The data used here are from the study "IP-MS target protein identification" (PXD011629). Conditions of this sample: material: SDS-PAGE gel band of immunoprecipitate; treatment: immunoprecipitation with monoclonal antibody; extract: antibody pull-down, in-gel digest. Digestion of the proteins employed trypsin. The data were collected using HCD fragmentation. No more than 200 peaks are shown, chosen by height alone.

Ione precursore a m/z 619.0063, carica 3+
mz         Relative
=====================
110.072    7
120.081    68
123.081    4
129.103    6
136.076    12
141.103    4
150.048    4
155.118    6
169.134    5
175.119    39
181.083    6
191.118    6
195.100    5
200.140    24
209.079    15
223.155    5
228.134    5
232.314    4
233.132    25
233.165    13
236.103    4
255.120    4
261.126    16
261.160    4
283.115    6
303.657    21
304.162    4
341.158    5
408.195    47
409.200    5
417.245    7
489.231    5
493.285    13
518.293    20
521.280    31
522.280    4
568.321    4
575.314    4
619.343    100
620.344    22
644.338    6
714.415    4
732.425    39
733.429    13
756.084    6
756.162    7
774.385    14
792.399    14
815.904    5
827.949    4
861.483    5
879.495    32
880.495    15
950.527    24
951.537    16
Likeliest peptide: M[Oxidation]IFIPSSIAFLTTLER
How sure: confident, 99%
Chemical formula: C86H139N19O24S
Calculated monoisotopic mass: 1853.9961 Da
Precursor mass error: +0.5 ppm
Explained intensity: 59%
Taxon: Homo sapiens
Observed mass: 1853.997 Da
Matched peaks:
175.12,y1
417.25,y3
518.29,y4
732.43,y6
879.50,y7
950.53,y8
261.13,b2
408.20,b3
521.28,b4
792.40,b7
714.42,y6-H2O
861.48,y7-H2O
774.39,b7-H2O
233.13,a2
493.29,a4
233.17,int. IF-CO
261.16,int. IF
120.08,imm F
409.20,b3 iso1
522.28,b4 iso1
733.43,y6 iso1
880.50,y7 iso1
951.54,y8 iso1